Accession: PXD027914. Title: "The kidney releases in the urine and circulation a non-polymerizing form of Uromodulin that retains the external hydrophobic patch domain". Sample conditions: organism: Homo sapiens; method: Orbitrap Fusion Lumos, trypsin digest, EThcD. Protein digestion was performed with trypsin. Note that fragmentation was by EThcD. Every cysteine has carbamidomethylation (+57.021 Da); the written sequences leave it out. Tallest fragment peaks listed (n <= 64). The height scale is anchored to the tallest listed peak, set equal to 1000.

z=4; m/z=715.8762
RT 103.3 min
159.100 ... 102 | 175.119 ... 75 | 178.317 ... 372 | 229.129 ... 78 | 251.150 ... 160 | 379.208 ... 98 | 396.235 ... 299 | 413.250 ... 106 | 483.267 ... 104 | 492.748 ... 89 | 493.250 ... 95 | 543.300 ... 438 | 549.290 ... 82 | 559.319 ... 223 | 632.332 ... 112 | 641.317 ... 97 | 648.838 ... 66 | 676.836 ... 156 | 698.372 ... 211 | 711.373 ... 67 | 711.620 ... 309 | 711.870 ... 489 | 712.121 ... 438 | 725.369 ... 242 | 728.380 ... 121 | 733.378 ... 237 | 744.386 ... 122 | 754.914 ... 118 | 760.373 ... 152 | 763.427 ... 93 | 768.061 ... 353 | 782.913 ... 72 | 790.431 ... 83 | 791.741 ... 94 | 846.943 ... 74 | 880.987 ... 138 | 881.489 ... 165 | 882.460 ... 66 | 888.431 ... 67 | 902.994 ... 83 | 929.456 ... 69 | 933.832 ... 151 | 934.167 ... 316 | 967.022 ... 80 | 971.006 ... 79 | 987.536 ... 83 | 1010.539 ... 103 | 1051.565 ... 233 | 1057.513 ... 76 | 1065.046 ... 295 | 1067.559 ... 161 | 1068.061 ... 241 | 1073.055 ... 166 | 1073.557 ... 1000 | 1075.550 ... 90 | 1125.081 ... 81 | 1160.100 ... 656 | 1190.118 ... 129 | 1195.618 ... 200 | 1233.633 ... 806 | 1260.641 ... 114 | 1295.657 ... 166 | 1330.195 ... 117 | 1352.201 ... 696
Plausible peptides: {"LHQSYNQILAQVLAAHQSNNAAEALR": "99%"}
Calculated monoisotopic mass: 2859.4740 Da; Error: +0.6 ppm; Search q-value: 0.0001; Precursor neutral mass: 2859.476 Da; Stretches of unproven order: L1-H2, Y5-N6, A15-H16, N20-A21, E23-A24
Fragment ions:
z1 159.100
y1 175.119
b2 251.150
b3 379.208
c3 396.235
c4 483.267
b8++ 492.748
b8++ M+1 493.250
z5 543.300
b9++ 549.290
y5 559.319
y12++ 641.317
b11++ 648.838
y13++ 676.836
b12++ 698.372
parent-H2O++++ 711.373
parent-NH3++++ 711.620
parent-NH3++++ M+1 711.870
parent-NH3++++ M+2 712.121
z14++ 725.369
z7 728.380
y14++ 733.378
b13++ 754.914
c6 760.373
c13++ 763.427
b21+++ 768.061
y15++ 782.913
b14++ 790.431
b22+++ 791.741
y16++ 846.943
y17++ 882.460
c7 888.431
c16++ 902.994
z9 929.456
c17++ 967.022
z19++ 987.536
c18++ 1010.539
z20++ 1051.565
z10 1057.513
c19++ 1067.559
c19++ M+1 1068.061
c21++ 1160.100
z22++ 1190.118
c22++ 1195.618
z23++ 1233.633
c24++ 1295.657
c25++ 1352.201